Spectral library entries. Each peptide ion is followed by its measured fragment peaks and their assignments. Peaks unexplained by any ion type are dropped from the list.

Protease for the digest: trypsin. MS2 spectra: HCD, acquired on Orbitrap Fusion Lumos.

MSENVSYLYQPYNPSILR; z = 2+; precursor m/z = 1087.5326
136.076 <36> [Imm-Y]
175.120 <85> [y1]
186.124 <43> [int. NV-CO]
201.070 <22> [b2-H2O]
214.119 <40> [int. NV]
217.083 <28> [int. SE]
219.080 <36> [b2]
226.083 <23> [int. EN-H2O]
244.094 <42> [int. EN]
288.204 <59> [y2]
330.113 <49> [b3-H2O]
331.126 <98> [int. SEN]
343.162 <26> [int. ENV]
348.124 <27> [b3]
364.188 <42> [int. SYL]
430.195 <90> [int. SENV]
462.167 <123> [b4]
533.241 <64> [a5]
543.225 <24> [b5-H2O]
544.211 <48> [b5-NH3]
561.236 <141> [b5]
568.348 <29> [y5-NH3]
585.374 <277> [y5]
630.257 <28> [b6-H2O]
631.245 <31> [b6-NH3]
648.268 <30> [b6]
699.417 <73> [y6]
793.321 <51> [b7-H2O]
811.332 <48> [b7]
862.481 <35> [y7]
906.406 <31> [b8-H2O]
907.396 <45> [b8-NH3]
924.415 <47> [b8]
942.512 <27> [y8-NH3]
959.534 <1000> [y8]
1069.581 <32> [y9-H2O]
1070.457 <23> [b9-NH3]
1070.571 <67> [y9-NH3]
1250.656 <463> [y10]
1363.741 <261> [y11]
1526.804 <104> [y12]
1613.836 <196> [y13]
Estimated confidence: 99%